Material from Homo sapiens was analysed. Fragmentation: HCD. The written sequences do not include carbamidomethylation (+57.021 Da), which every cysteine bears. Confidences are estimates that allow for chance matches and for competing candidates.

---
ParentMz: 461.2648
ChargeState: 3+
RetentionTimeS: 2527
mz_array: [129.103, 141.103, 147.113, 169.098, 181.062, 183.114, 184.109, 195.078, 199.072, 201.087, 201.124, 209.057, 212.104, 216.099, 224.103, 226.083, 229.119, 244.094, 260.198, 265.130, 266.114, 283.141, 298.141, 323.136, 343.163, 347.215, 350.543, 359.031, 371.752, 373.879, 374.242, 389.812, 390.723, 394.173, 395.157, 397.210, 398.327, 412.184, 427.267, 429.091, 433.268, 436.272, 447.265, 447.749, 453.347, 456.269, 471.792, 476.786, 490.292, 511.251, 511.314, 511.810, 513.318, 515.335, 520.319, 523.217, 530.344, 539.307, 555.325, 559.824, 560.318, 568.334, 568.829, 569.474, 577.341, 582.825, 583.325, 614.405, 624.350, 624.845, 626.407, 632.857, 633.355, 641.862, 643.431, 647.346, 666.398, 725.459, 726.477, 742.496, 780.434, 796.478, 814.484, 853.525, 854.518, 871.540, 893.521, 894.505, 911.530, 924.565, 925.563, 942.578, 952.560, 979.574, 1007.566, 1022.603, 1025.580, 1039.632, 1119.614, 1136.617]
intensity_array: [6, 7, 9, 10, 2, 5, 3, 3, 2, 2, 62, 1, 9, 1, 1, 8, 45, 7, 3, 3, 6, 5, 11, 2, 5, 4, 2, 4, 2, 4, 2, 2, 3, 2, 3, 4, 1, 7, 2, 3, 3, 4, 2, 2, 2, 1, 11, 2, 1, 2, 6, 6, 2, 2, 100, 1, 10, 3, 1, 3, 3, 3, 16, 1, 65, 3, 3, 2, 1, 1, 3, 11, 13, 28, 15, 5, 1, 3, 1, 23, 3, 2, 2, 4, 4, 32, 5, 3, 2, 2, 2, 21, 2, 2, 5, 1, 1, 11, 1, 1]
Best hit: VENPAEVIRELI (90%)
Elemental formula: C61H104N16O20 | Calculated mass: 1380.7613 Da | Intensity explained: 72% | Backbone bonds with an ion: 7 of 11 | Protein's organism: Homo sapiens | Stretches of unproven order: I8-I12
Annotated peaks: 141.103: internal PA-CO, 169.098: internal PA, 201.124: a2, 212.104: internal NP, 229.119: b2, 343.163: b3, 347.215: y9(3+), 371.752: y6(2+), 427.267: y7-H2O(2+), 436.272: y7(2+), 471.792: y8(2+), 511.314: y9-H2O(2+), 511.810: y9-NH3(2+), 520.319: y9(2+), 568.334: y10-H2O(2+), 568.829: y10-NH3(2+), 577.341: y10(2+), 632.857: y11-H2O(2+), 633.355: y11-NH3(2+), 641.862: y11(2+), 643.431: y5, 725.459: y6-NH3, 742.496: y6, 853.525: y7-H2O, 854.518: y7-NH3, 871.540: y7, 924.565: y8-H2O, 925.563: y8-H2O isotope, 942.578: y8, 1022.603: y9-NH3, 1039.632: y9